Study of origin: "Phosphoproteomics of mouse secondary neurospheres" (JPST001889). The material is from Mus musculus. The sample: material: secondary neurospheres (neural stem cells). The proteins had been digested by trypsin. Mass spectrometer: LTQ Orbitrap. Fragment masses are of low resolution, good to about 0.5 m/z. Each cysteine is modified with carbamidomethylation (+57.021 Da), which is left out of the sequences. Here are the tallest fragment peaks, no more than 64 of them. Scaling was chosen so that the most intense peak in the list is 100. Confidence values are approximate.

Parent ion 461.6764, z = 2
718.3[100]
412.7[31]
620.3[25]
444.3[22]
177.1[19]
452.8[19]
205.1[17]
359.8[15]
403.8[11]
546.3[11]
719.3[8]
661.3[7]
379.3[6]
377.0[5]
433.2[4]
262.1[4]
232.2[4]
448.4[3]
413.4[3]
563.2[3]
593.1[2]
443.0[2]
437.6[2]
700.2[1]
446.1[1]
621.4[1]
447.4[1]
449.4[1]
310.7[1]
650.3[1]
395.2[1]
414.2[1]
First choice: GFGDS(+79.97)FGR, 99%
PTMs: phosphorylation on S5
Monoisotopic mass: 921.3382 Da
Matched intensity: 86%
Organism: Mus musculus
Order not fixed by the main ion series: G7-R8
Annotated peaks:
ion	m/z
a2	177.1
b2	205.1
y2	232.2
b3	262.1
y6++	359.8
b4	377.0
y3	379.3
p-H3PO4++	412.7
y7++	433.2
b5-H3PO4	446.1
y4-H3PO4	448.4
y4-H3PO4 13C	449.4
p-H2O++	452.8
y4	546.3
y5-H3PO4	563.2
b6-H3PO4	593.1
y6-H3PO4	620.3
y6-H3PO4 13C	621.4
b7-H3PO4	650.3
y5	661.3
y6	718.3
y6 13C	719.3